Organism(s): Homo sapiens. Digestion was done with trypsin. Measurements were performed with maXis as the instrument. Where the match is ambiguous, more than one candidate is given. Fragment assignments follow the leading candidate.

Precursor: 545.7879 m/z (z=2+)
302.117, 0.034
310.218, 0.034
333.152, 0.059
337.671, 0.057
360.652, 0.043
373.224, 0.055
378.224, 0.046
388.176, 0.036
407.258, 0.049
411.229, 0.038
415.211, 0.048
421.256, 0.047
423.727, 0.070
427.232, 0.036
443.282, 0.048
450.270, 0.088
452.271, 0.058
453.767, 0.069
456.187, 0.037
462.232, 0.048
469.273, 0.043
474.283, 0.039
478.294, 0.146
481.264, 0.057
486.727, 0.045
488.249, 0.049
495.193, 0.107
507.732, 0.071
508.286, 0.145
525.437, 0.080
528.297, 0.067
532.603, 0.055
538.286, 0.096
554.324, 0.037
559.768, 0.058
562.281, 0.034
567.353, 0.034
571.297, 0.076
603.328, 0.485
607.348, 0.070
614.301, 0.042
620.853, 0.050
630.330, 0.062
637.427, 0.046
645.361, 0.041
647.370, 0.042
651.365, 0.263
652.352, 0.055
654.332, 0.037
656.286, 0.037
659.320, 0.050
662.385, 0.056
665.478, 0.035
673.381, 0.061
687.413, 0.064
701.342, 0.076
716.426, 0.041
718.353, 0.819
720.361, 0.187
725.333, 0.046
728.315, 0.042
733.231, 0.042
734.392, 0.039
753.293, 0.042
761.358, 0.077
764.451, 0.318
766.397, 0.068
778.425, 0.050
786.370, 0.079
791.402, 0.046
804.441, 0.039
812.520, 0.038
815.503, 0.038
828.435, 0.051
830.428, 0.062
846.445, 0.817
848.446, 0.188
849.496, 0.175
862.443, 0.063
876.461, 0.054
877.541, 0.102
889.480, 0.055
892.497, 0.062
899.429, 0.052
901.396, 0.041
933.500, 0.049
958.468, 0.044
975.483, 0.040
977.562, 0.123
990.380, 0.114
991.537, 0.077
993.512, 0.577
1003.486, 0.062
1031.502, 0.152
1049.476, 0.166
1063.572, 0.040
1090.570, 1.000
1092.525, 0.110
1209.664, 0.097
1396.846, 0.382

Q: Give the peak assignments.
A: y4 603.328, y5 +D 718.353, y6 +K 846.445, y6²⁺ 423.727, y7 +F 993.512, b3 +PFK 373.224, b4 +D 488.249, b5²⁺ +W 337.671, y6-H2O 828.435, y6-NH3²⁺ 415.211, b7-NH3 899.429, precursor 1090.570

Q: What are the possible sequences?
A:
  PFKDWIER | 98%